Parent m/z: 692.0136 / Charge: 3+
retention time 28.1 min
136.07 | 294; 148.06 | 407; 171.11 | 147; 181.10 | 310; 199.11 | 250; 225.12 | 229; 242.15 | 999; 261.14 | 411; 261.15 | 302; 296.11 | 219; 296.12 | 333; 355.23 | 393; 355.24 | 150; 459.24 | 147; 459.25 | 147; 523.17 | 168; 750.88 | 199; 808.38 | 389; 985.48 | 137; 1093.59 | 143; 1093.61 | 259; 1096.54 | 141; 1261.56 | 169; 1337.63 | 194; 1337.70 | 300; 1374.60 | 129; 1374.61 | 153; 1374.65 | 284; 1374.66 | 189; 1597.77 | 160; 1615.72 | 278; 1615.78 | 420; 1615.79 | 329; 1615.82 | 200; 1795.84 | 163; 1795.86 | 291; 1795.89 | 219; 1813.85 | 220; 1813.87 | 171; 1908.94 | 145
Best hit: IQLIQNHFVDEYDPTIE (confident)
PTMs: none; Theoretical neutral mass: 2073.0055 Da; Explained intensity: 50%; Backbone bonds with an ion: 8 of 16; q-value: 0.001; Neutral mass: 2073.019 Da; Stretches of unproven order: I1-Q2, I4-V9, D10-E11, P14-T15
Labelled peaks:
136.07 | 294 [imm. Y]; 148.06 | 407 [y1]; 171.11 | 147 [n/a]; 181.10 | 310 [n/a]; 199.11 | 250 [n/a]; 225.12 | 229 [b2-NH3]; 242.15 | 999 [b2]; 261.14 | 411 [n/a]; 261.15 | 302 [y2]; 296.11 | 219 [n/a]; 296.12 | 333 [n/a]; 355.23 | 393 [b3]; 355.24 | 150 [n/a]; 459.24 | 147 [y4]; 459.25 | 147 [n/a]; 523.17 | 168 [n/a]; 750.88 | 199 [b12^2]; 808.38 | 389 [b13^2]; 985.48 | 137 [n/a]; 1093.59 | 143 [n/a]; 1093.61 | 259 [b9]; 1096.54 | 141 [n/a]; 1261.56 | 169 [n/a]; 1337.63 | 194 [n/a]; 1337.70 | 300 [b11]; 1374.60 | 129 [n/a]; 1374.61 | 153 [n/a]; 1374.65 | 284 [n/a]; 1374.66 | 189 [n/a]; 1597.77 | 160 [b13-H2O]; 1615.72 | 278 [n/a]; 1615.78 | 420 [b13]; 1615.79 | 329 [n/a]; 1615.82 | 200 [n/a]; 1795.84 | 163 [n/a]; 1795.86 | 291 [b15-H2O]; 1795.89 | 219 [n/a]; 1813.85 | 220 [n/a]; 1813.87 | 171 [b15]; 1908.94 | 145 [b16-H2O]

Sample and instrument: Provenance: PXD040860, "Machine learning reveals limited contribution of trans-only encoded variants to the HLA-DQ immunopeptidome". The sample originates from Homo sapiens. The sample: run type: fraction series; strain: IHW09061; material: HLA-homozygous B lymphoblastoid cells; medium: RPMI with 15% fetal bovine serum and sodium pyruvate; extract: HLA-DQ-bound peptides (SPVL3 antibody affinity eluate); fraction: RP-HPLC fraction 23. Digestion protocol: none (no protease). Recorded on TripleTOF 5600.